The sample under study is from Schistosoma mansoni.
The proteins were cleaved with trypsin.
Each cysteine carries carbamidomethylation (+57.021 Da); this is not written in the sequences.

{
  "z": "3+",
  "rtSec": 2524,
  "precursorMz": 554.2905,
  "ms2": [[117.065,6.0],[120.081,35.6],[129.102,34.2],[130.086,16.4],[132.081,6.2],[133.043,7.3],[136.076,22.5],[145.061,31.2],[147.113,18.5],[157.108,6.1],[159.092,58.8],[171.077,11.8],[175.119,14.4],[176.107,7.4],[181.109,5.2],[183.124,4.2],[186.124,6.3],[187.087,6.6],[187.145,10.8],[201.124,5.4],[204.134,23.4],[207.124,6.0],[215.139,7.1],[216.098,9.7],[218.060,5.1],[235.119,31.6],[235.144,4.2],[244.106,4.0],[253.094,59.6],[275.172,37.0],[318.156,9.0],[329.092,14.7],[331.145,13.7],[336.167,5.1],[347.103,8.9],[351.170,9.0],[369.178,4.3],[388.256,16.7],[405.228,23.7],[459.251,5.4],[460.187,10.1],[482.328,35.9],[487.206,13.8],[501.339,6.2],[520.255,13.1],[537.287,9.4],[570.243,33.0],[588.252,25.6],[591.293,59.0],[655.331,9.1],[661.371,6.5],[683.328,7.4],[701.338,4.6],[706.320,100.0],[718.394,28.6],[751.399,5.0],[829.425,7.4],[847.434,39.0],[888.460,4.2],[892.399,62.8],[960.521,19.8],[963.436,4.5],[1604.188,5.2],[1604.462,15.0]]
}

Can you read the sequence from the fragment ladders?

Precursor (3+) at m/z 554.2905: neutral mass 1659.850 Da.

Start at 19.018 (water plus a proton) and follow the y series from the C-terminus:
y1 147.113: +128.095 = K
y2 204.134: +57.021 = G
y3 275.172: +71.038 = A
y4 388.256: +113.084 = L/I
y5 501.339: +113.083 = L/I
y6 661.371: +160.032 = C(+57.02)
y7 718.394: +57.023 = G
y8 847.434: +129.040 = E
y9 960.521: +113.087 = L/I
The last y ion falls 700.34 short of MH+, which corresponds to a stretch that the mass alone does not identify

b series, N-terminal end first, starting from the mass of a proton (1.007):
b2 253.094: +252.087 = perhaps D + H (order unknown)
b4 487.206: +234.112 = perhaps A + Y, or F + S, or H + P (order unknown)
b5 588.252: +101.046 = T
b6 701.338: +113.086 = L/I

Together the steps give {252.087}{234.112}TLLEGCLLAGK, with each open stretch written as its mass. Mass does not tell L from I, so L stands for either.

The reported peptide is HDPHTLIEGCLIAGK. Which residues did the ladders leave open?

HD weighs 252.086, for the gap of 252.087.
PH weighs 234.112, for the gap of 234.112.
The whole peptide comes to 1659.840 Da, against 1659.850 measured.

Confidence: 0.99
Interpreted peaks:
* 147.11 = y1
* 204.13 = y2
* 275.17 = y3
* 388.26 = y4
* 501.34 = y5
* 661.37 = y6
* 718.39 = y7
* 847.43 = y8
* 960.52 = y9
* 253.09 = b2
* 487.21 = b4
* 244.11 = b4++
* 588.25 = b5
* 701.34 = b6
* 351.17 = b6++
* 129.10 = y1-H2O
* 130.09 = y1-NH3
* 186.12 = y2-H2O
* 829.43 = y8-H2O
* 570.24 = b5-H2O
* 683.33 = b6-H2O
* 318.16 = PHT-H2O internal
* 329.09 = EGC-H2O internal
* 331.15 = GCL internal
* 336.17 = PHT internal
* 347.10 = EGC internal
* 460.19 = IEGC internal
* 133.04 = Imm-C(cam)
Likely co-fragmented peptide: SGAWDADMVR, 2+, precursor 554.25. Ions: b2 145.06, y1 175.12, b3 216.10, y3 405.23, y4 520.26, y5 591.29, y6 706.32, y7 892.40, y8 963.44